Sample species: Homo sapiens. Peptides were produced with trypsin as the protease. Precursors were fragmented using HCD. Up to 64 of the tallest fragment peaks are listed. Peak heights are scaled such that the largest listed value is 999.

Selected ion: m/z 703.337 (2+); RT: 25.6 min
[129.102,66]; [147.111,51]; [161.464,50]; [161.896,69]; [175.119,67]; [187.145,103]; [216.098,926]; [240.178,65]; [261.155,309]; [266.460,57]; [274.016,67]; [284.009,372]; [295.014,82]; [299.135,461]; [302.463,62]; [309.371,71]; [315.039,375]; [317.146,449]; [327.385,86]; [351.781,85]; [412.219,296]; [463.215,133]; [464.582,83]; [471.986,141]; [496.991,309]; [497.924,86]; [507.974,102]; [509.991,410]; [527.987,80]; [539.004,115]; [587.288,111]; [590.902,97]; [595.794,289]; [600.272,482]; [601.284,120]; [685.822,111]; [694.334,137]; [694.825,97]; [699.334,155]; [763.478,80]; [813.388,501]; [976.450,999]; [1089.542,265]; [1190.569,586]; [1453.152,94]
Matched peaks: 147.11 = y1+ +K, 261.16 = y2+ +N, 463.22 = y4+ +SD, 600.27 = y5+ +H, 699.33 = y6+ +V, 813.39 = y7+ +N, 976.45 = y8+ +Y, 1089.54 = y9+ +I, 1190.57 = y10+ +T, 595.79 = y10++, 216.10 = b2+ +SQ, 317.15 = b3+ +T, 129.10 = y1-H2O+, 587.29 = y10-NH3++, 299.14 = b3-H2O+, 412.22 = b4-H2O+, 694.33 = p-H2O++, 694.83 = p-NH3++
Suggested sequence: SQTIYNVHSDNK
ID confidence: 99%
Elemental formula: C59H92N18O22
Calculated monoisotopic mass: 1404.6634 Da
Explained intensity: 65%
Protein match: F-box/LRR-repeat protein 5 (FBXL5, Q9UKA1)
Position in protein: 73-84
Order not shown by the fragments: S1-Q2, S9-D10